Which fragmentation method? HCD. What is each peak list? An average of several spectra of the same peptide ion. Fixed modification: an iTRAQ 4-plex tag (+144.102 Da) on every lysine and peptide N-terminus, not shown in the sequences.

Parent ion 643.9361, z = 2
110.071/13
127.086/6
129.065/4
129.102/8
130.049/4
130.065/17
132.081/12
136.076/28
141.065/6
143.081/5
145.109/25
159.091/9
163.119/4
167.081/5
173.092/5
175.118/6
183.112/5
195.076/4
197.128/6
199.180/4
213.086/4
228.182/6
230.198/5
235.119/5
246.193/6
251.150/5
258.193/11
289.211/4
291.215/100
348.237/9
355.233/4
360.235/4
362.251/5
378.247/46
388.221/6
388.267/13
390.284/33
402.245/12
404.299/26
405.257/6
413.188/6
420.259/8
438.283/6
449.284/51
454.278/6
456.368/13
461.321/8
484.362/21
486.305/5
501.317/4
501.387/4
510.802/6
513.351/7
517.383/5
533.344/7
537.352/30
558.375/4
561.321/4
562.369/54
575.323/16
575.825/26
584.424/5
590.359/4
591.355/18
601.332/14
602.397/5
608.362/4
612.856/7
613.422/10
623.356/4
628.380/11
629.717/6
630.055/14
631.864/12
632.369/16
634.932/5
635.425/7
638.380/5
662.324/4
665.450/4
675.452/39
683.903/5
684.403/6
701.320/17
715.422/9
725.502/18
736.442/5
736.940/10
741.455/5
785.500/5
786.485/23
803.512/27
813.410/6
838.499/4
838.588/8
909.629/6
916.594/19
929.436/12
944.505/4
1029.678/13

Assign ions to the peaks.
m/z 291.215: y(1)
m/z 562.369: y(4)
m/z 449.284: y(3)
m/z 378.247: y(2)
m/z 675.452: y(5)
m/z 803.512: y(6)
m/z 145.109: whole tag
m/z 786.485: y(6)-NH3
m/z 484.362: b(3)
m/z 916.594: y(7)
m/z 725.502: b(5)
m/z 1029.678: y(8)
m/z 456.368: a(3)
m/z 258.193: b(1)
m/z 838.588: b(6)
m/z 635.425: parent-NH3++
m/z 909.629: b(7)
m/z 634.932: parent-H2O++
m/z 230.198: a(1)
m/z 785.500: y(6)-H2O
m/z 355.233: internal LIQ
m/z 360.235: y(2)-H2O

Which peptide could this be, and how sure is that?
ILIQLLASK
Certainty: near certain

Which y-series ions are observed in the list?
y1, y2, y3, y4, y5, y6, y7 and y8.